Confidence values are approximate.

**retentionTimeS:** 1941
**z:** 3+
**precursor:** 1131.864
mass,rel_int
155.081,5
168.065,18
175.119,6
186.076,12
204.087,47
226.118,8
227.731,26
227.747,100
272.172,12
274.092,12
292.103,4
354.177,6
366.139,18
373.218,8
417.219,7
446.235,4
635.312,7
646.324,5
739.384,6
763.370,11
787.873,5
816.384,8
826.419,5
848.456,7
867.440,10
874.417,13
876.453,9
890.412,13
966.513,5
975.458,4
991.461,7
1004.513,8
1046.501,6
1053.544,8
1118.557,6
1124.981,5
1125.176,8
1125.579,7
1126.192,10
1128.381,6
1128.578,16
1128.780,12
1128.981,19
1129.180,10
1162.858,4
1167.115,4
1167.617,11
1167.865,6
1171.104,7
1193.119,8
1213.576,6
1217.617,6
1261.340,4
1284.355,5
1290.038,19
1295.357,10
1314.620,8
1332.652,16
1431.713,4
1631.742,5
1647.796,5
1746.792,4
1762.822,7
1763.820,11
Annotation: {"175.119": "y1", "272.172": "y2", "373.218": "y3", "739.384": "y6", "867.440": "y7", "966.513": "y8", "1053.544": "y9", "1213.576": "y10", "1314.620": "y11", "787.873": "y13^2", "1631.742": "y14", "816.384": "y14^2", "1746.792": "y15", "635.312": "b5", "763.370": "b6", "876.453": "b7", "1004.513": "b8", "1118.557": "b9", "1217.617": "b10", "1332.652": "b11", "1431.713": "b12", "1647.796": "b14", "1762.822": "b15", "848.456": "a7", "1126.192": "p-NH3^3", "1763.820": "b15 iso1"}
Matches:
  RDYSLQIQNVDVTDDGPYTC[+57.0215]SVQTQHTPR 99%
Modifications: carbamidomethylation on C20 | Elemental formula: C142H221N43O52S | Calculated monoisotopic mass: 3392.5691 Da | Backbone bonds with an ion: 20 of 28 | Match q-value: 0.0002

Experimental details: Proteolysis: trypsin. The data were collected using HCD fragmentation.